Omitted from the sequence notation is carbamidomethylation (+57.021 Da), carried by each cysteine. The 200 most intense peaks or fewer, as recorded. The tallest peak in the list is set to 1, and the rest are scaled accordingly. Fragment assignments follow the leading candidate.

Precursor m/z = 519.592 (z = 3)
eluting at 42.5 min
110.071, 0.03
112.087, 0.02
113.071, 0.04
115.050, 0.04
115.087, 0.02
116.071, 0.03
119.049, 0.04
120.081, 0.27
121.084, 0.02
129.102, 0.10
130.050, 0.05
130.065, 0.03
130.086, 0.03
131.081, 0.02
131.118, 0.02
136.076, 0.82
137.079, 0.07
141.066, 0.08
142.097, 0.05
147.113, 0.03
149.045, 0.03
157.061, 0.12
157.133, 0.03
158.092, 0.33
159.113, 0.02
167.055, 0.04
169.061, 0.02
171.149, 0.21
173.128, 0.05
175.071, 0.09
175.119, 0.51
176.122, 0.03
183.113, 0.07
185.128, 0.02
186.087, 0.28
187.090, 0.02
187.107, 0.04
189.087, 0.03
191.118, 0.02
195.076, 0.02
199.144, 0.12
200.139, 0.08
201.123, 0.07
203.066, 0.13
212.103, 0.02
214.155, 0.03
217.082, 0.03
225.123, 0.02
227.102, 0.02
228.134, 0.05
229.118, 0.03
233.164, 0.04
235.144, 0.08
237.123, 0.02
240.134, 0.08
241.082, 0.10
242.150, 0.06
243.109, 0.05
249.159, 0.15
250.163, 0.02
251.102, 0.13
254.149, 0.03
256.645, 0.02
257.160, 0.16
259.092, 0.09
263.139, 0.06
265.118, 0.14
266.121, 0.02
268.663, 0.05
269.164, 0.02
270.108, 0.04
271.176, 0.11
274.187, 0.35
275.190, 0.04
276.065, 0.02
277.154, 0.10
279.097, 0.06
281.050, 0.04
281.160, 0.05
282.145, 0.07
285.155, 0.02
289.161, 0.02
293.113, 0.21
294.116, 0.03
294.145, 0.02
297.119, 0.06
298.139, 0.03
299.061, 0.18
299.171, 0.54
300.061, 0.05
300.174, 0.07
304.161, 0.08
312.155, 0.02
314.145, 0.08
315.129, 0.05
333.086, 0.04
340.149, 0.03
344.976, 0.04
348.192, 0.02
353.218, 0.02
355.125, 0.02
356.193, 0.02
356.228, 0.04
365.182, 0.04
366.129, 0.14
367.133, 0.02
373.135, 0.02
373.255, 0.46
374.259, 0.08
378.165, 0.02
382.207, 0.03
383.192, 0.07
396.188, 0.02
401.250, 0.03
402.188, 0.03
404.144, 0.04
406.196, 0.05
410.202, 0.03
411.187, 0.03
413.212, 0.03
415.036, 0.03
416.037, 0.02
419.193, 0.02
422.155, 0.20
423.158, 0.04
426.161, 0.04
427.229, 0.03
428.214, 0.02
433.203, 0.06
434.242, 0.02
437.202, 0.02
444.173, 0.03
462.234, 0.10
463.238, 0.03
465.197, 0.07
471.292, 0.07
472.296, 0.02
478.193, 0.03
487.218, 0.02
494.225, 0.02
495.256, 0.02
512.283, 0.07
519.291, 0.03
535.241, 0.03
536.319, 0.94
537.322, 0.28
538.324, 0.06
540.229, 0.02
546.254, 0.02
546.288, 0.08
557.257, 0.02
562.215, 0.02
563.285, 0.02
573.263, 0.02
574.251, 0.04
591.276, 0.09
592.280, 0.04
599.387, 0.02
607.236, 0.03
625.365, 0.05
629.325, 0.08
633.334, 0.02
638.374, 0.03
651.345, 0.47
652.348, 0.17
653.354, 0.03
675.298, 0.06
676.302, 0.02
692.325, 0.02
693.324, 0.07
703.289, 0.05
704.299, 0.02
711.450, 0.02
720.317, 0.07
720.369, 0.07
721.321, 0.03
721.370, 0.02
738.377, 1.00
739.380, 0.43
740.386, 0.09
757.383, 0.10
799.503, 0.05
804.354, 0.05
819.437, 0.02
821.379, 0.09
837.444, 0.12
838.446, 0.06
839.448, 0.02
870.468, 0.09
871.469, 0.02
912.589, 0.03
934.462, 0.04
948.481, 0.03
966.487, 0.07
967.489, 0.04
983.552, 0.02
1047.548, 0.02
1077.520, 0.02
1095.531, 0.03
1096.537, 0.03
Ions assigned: y1 +R 175.12; y2 +V 274.19; y3 +V 373.26; y4 +Y 536.32; y4++ 268.66; y5 +D 651.35; y6 +S 738.38; y7 +V 837.44; y8 +E 966.49; y9 +E 1095.53; b2 +NA 186.09; b3 +L 299.17; b4 +Y 462.23; b5 +E 591.28; b6 +E 720.32; y2-NH3 257.16; y3-NH3 356.23; y5-H2O 633.33; y6-H2O 720.37; y7-H2O 819.44; y8-H2O 948.48; y9-H2O 1077.52; b2-NH3 169.06; b3-H2O 281.16; b3-NH3 282.15; b5-H2O 573.26; b5-NH3 574.25; b6-NH3 703.29; a2 158.09; a3 271.18; a4 434.24; a5 563.29; a6 692.33; int. AL-CO 157.13; int. VS-CO 159.11; int. SD-CO 175.07; int. AL 185.13; int. VS 187.11; int. EV-CO 201.12; int. SD 203.07; int. EV 229.12; int. YV-CO 235.14; int. EE-H2O 241.08; int. LY-CO 249.16; int. DY-CO 251.10; int. EE 259.09; int. YV 263.14; int. YE-CO 265.12; int. LY 277.15; int. DY 279.10; int. YE 293.11; int. ALY 348.19; int. SDY 366.13; int. DYV 378.17; int. YEE-H2O 404.14; int. LYE 406.20; int. YEE 422.16; int. VSDY 465.20; int. LYEE 535.24; immonium R-NH3 112.09; immonium Y 136.08; immonium Y isotope 137.08; y1 isotope 176.12; b2 isotope 187.09; int. LY-CO isotope 250.16; int. YE-CO isotope 266.12; y4++ isotope 269.16; y2 isotope 275.19; int. YE isotope 294.12; b3 isotope 300.17; int. SDY isotope 367.13; y3 isotope 374.26; int. YEE isotope 423.16; b4 isotope 463.24; y4 isotope 537.32; y4 2nd isotope 538.32; b5 isotope 592.28; y5 isotope 652.35; y5 2nd isotope 653.35; b6 isotope 721.32; y6-H2O isotope 721.37; y6 isotope 739.38; y6 2nd isotope 740.39; y7 isotope 838.45; y7 2nd isotope 839.45; y8 isotope 967.49; y9 isotope 1096.54
Putative IDs:
- NALYEEVSDYVVR [0.99]
Modifications: none
Molecular formula: C69H105N17O24
Calculated mass: 1555.7518 Da
Cleavages seen: 11 of 12
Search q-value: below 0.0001
Organism: Aliivibrio salmonicida
Stretches of unproven order: N1-A2
Probably co-isolated: VVANQIIQM[+15.9949]LEER, 3+, precursor 520.28. Ions: b2 199.14; y2 304.16; y3 433.20; b5 512.28; y4 546.29; b6 625.37; y5 693.32; y6 821.38; y7 934.46; y8 1047.55

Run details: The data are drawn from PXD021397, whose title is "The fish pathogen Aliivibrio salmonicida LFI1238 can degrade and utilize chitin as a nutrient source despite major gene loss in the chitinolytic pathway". Derived from Aliivibrio salmonicida LFI1238. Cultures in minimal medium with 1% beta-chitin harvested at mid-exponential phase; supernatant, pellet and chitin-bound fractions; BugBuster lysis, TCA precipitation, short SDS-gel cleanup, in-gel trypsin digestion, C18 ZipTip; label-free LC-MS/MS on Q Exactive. Sample details: strain: LFI1238; medium: minimal medium with 1% beta-chitin as sole carbon source; time: mid-exponential phase. Enzyme: trypsin. Mass spectrometer Q Exactive, fragmentation HCD.